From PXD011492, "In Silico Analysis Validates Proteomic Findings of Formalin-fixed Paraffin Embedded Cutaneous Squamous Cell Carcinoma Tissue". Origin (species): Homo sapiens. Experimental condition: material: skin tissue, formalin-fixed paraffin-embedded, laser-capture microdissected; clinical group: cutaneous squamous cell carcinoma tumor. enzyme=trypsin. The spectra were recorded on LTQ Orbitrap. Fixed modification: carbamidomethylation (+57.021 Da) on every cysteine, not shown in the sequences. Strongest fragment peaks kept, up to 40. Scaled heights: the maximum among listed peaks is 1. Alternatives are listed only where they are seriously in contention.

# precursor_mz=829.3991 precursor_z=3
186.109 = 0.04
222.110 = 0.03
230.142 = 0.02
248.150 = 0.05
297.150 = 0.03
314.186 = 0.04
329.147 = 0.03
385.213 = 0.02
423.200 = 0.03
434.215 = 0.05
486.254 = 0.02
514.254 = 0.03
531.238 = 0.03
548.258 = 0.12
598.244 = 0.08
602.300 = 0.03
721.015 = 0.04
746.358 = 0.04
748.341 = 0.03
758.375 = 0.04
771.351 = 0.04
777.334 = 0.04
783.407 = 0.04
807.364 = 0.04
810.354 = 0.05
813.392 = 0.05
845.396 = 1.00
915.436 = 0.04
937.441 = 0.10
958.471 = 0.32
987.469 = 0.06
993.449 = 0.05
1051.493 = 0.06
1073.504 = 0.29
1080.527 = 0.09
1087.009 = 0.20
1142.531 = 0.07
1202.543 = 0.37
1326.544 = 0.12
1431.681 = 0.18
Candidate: GKQAEVANQETKEDLPAENGETK, 99%
Modified residues: none
Calculated mass: 2485.1932 Da
Error: -7.1 ppm
Share of listed intensity explained: 76%
Protein: Non-histone chromosomal protein HMG-14 (HMGN1, P05114)
Protein positions: 60-82
Organism: Homo sapiens
Precursor neutral mass: 2485.175 Da
Residues whose order the peaks leave open: G1-Q3, A7-E10, T11-K12, A17-E18, G20-K23
Matched peaks:
845.396 y8
1202.543 y11
958.471 y9
1073.504 y10
1087.009 y20++
1431.681 y13
548.258 y5
937.441 y17++
598.244 int. PAENGE
1142.531 y21-NH3++
1051.493 y19++
434.215 y4
314.186 b3
297.150 b3-NH3
748.341 y7
514.254 b5
423.200 y8++
531.238 y5-NH3
385.213 b4
486.254 int. KEDL